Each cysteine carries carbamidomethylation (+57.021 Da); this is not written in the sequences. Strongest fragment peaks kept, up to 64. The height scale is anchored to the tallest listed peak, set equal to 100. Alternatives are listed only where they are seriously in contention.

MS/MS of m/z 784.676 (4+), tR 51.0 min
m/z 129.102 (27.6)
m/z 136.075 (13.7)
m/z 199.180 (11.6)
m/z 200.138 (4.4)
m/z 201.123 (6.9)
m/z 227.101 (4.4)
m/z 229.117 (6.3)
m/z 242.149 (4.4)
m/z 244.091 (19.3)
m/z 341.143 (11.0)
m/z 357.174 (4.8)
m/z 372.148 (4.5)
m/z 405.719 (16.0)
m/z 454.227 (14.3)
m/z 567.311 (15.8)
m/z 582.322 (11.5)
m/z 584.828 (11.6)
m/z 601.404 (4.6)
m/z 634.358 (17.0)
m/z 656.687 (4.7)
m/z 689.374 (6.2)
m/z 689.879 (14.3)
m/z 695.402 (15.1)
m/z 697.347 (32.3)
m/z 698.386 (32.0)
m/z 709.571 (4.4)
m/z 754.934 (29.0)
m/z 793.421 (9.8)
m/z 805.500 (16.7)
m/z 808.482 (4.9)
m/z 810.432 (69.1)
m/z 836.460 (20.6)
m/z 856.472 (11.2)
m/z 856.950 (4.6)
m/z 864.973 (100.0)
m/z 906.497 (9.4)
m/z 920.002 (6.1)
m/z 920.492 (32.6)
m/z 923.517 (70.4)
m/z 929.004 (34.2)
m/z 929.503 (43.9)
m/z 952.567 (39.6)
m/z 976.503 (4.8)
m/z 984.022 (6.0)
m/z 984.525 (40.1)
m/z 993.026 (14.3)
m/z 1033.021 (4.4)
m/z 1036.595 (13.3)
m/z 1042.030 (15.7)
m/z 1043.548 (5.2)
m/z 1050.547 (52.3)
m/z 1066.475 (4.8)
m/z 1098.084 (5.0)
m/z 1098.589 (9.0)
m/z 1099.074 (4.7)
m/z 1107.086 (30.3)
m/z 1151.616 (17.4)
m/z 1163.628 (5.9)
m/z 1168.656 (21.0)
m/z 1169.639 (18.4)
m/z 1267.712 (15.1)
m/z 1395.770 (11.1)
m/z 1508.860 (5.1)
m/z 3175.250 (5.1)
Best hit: DLKPENLLIDQQGYLQVTDFGFAKRVK
Conf.: tentative, 50%
Could also be: DLKPENLLIDQQGYIQVTDFGFAKRVK (tentative, 50%)
Neutral mass: 3134.675 Da
Marked peaks (top candidate):
m/z 129.102 (27.6) "y(1)-H2O"
m/z 136.075 (13.7) "immonium Y"
m/z 199.180 (11.6) "unassigned"
m/z 200.138 (4.4) "int(AK)"
m/z 201.123 (6.9) "a(2)"
m/z 227.101 (4.4) "int(PE)"
m/z 229.117 (6.3) "b(2)"
m/z 242.149 (4.4) "int(LQ)"
m/z 244.091 (19.3) "int(EN)"
m/z 341.143 (11.0) "int(PEN)"
m/z 357.174 (4.8) "int(ENL)"
m/z 372.148 (4.5) "int(DQQ)"
m/z 405.719 (16.0) "b(7)^2"
m/z 454.227 (14.3) "int(PENL)"
m/z 567.311 (15.8) "b(10)-H2O^2"
m/z 582.322 (11.5) "unassigned"
m/z 584.828 (11.6) "y(10)^2"
m/z 601.404 (4.6) "y(5)"
m/z 634.358 (17.0) "y(11)^2"
m/z 656.687 (4.7) "unassigned"
m/z 689.374 (6.2) "y(12)-H2O^2"
m/z 689.879 (14.3) "y(12)-NH3^2"
m/z 695.402 (15.1) "unassigned"
m/z 697.347 (32.3) "b(6)"
m/z 698.386 (32.0) "y(12)^2"
m/z 709.571 (4.4) "unassigned"
m/z 754.934 (29.0) "y(13)^2"
m/z 793.421 (9.8) "unassigned"
m/z 805.500 (16.7) "y(7)"
m/z 808.482 (4.9) "unassigned"
m/z 810.432 (69.1) "b(7)"
m/z 836.460 (20.6) "y(14)^2"
m/z 856.472 (11.2) "y(15)-NH3^2"
m/z 856.950 (4.6) "unassigned"
m/z 864.973 (100.0) "y(15)^2"
m/z 906.497 (9.4) "b(8)-NH3"
m/z 920.002 (6.1) "y(16)-H2O^2"
m/z 920.492 (32.6) "y(16)-NH3^2"
m/z 923.517 (70.4) "b(8)"
m/z 929.004 (34.2) "y(16)^2"
m/z 929.503 (43.9) "y(16)^2 isotope"
m/z 952.567 (39.6) "y(8)"
m/z 976.503 (4.8) "unassigned"
m/z 984.022 (6.0) "y(17)-H2O^2"
m/z 984.525 (40.1) "b(17)^2"
m/z 993.026 (14.3) "y(17)^2"
m/z 1033.021 (4.4) "unassigned"
m/z 1036.595 (13.3) "b(9)"
m/z 1042.030 (15.7) "y(18)-NH3^2"
m/z 1043.548 (5.2) "unassigned"
m/z 1050.547 (52.3) "y(18)^2"
m/z 1066.475 (4.8) "unassigned"
m/z 1098.084 (5.0) "y(19)-H2O^2"
m/z 1098.589 (9.0) "y(19)-NH3^2"
m/z 1099.074 (4.7) "unassigned"
m/z 1107.086 (30.3) "y(19)^2"
m/z 1151.616 (17.4) "b(10)"
m/z 1163.628 (5.9) "y(20)^2"
m/z 1168.656 (21.0) "y(10)"
m/z 1169.639 (18.4) "unassigned"
m/z 1267.712 (15.1) "y(11)"
m/z 1395.770 (11.1) "y(12)"
m/z 1508.860 (5.1) "y(13)"
m/z 3175.250 (5.1) "unassigned"

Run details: In terms of species, the sample is from Homo sapiens. Proteins were digested with trypsin. Peptide fragmentation: HCD.